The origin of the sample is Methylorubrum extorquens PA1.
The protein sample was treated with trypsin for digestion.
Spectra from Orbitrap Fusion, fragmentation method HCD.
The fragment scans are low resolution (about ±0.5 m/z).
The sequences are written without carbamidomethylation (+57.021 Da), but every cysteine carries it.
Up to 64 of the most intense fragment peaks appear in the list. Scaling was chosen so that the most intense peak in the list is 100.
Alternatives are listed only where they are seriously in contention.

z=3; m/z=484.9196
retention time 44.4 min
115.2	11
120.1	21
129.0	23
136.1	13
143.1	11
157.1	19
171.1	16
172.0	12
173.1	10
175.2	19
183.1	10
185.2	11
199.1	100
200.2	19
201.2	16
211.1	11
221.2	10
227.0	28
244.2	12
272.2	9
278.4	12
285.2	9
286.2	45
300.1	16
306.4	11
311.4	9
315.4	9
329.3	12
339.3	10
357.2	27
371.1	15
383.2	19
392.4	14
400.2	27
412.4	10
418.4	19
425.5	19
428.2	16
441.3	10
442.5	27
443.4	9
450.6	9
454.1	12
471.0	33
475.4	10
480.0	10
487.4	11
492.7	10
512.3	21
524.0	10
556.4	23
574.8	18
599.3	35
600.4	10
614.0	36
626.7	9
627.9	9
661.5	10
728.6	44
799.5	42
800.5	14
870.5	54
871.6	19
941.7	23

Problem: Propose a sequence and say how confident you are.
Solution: LLGDLAAAESAHER (prob. 99%)

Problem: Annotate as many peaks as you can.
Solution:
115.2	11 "unassigned"
120.1	21 "unassigned"
129.0	23 "unassigned"
136.1	13 "unassigned"
143.1	11 "unassigned"
157.1	19 "unassigned"
171.1	16 "unassigned"
172.0	12 "unassigned"
173.1	10 "unassigned"
175.2	19 "y1+"
183.1	10 "unassigned"
185.2	11 "unassigned"
199.1	100 "a2+"
200.2	19 "unassigned"
201.2	16 "unassigned"
211.1	11 "unassigned"
221.2	10 "unassigned"
227.0	28 "unassigned"
244.2	12 "unassigned"
272.2	9 "unassigned"
278.4	12 "unassigned"
285.2	9 "unassigned"
286.2	45 "y2-H2O+"
300.1	16 "unassigned"
306.4	11 "unassigned"
311.4	9 "unassigned"
315.4	9 "unassigned"
329.3	12 "unassigned"
339.3	10 "unassigned"
357.2	27 "unassigned"
371.1	15 "unassigned"
383.2	19 "unassigned"
392.4	14 "unassigned"
400.2	27 "unassigned"
412.4	10 "unassigned"
418.4	19 "unassigned"
425.5	19 "unassigned"
428.2	16 "unassigned"
441.3	10 "y3+"
442.5	27 "unassigned"
443.4	9 "unassigned"
450.6	9 "unassigned"
454.1	12 "unassigned"
471.0	33 "y9++ or b10++"
475.4	10 "unassigned"
480.0	10 "unassigned"
487.4	11 "unassigned"
492.7	10 "unassigned"
512.3	21 "y4+ or b5+"
524.0	10 "unassigned"
556.4	23 "unassigned"
574.8	18 "unassigned"
599.3	35 "y5+"
600.4	10 "y5+ M+1"
614.0	36 "y12++"
626.7	9 "unassigned"
627.9	9 "unassigned"
661.5	10 "unassigned"
728.6	44 "y6+"
799.5	42 "y7+"
800.5	14 "y7+ M+1"
870.5	54 "y8+"
871.6	19 "y8+ M+1"
941.7	23 "b10+ or y9+"